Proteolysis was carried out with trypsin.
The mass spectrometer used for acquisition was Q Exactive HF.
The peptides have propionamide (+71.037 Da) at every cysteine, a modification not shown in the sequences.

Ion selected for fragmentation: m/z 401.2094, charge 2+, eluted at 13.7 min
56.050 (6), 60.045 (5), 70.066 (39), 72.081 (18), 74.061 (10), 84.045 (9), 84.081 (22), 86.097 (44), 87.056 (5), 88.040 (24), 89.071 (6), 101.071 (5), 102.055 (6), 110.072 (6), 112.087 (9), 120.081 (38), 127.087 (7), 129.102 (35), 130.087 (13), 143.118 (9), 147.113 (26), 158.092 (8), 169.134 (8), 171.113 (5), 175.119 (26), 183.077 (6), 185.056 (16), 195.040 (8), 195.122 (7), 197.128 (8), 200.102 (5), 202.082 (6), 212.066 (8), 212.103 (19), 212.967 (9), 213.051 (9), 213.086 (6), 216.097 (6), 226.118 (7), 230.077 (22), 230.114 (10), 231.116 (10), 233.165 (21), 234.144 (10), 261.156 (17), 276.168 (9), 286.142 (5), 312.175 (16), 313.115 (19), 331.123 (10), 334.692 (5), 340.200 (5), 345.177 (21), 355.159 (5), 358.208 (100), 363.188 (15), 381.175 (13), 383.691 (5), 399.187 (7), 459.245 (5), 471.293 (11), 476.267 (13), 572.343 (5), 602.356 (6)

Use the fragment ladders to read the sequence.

For precursor m/z 401.2094 and charge 2+: neutral mass 800.404 Da.

y ions read from the C-terminal end; the starting point is water plus a proton (19.018):
y1 147.113: +128.095 = K
y2 261.156: +114.043 = N
y3 358.208: +97.052 = P
y4 471.293: +113.085 = L/I
y5 572.343: +101.050 = T
Subtract the last y ion from the whole peptide (MH+): 229.07 = a gap that fits D + N (order open)

The b series goes from the N-terminus, and its starting value is a proton (1.007):
b2 230.077: +229.070 = a gap that fits D + N (order open)
b3 331.123: +101.046 = T

Reading, N- to C-terminus: (229.070 Da)TLPNK (unresolved stretches are given as masses). I and L are not distinguished.

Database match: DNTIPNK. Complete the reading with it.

DN weighs 229.070, for the gap of 229.070.
Whole peptide: calculated 800.403 Da, measured 800.404.

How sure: 99%
Assignments: immonium P at 70.066, immonium T at 74.061, immonium K-NH3 at 84.081, immonium L/I at 86.097, immonium N at 87.056, a1 at 88.040, y1-H2O at 129.102, y1-NH3 at 130.087, y1 at 147.113, a2 at 202.082, b2-H2O at 212.066, internal-PN at 212.103, b2-NH3 at 213.051, internal-NT at 216.097, b2 at 230.077, y2 at 261.156, b3-H2O at 313.115, b3 at 331.123, y6-H2O++ at 334.692, y3-H2O at 340.200, y3 at 358.208, y4 at 471.293, y5 at 572.343